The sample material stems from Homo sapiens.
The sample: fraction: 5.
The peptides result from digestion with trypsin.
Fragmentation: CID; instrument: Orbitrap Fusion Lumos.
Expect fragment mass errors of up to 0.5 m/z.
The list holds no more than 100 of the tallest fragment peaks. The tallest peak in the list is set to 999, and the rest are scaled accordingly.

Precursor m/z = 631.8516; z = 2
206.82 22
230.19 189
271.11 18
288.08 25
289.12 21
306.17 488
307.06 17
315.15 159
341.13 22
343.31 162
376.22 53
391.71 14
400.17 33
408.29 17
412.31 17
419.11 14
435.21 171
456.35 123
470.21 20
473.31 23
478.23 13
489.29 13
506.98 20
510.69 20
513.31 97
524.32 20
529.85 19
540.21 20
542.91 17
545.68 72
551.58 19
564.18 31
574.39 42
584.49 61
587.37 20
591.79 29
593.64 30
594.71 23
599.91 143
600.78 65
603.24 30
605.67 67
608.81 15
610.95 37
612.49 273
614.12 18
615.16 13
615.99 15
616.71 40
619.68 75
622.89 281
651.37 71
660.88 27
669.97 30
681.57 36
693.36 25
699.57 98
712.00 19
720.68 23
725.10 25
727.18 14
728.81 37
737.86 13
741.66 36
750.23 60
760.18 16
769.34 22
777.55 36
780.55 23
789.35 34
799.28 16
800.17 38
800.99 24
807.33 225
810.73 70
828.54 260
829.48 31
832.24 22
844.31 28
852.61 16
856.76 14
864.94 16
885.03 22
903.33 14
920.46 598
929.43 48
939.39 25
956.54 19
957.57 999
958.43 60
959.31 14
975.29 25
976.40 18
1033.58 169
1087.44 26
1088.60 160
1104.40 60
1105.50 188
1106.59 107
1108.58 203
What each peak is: 306.17 is y2 | 435.21 is y3 | 564.18 is y4 | 651.37 is y5 | 807.33 is y7 | 920.46 is y8 | 343.31 is b1 | 456.35 is b2 | 513.31 is b3 | 612.49 is b4 | 699.57 is b5 | 828.54 is b6 | 957.57 is b7 | 1088.60 is b8 | 789.35 is y7-H2O | 315.15 is a1 | 584.49 is a4 | 622.89 is p-H2O²⁺ | 829.48 is b6 13C | 958.43 is b7 13C
Proposed peptide: (+229.16)-ILGVSEEMR
Estimated confidence: 0.99
Modifications: a TMT 6/10/11-plex tag on the N-terminus; Elemental formula: C51[13C]4H96N13[15N]O17S; Calculated mass: 1261.6903 Da; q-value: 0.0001; From protein: Breast cancer anti-estrogen resistance protein 3 (BCAR3, O75815); Residues: 566-574; Protein's organism: Homo sapiens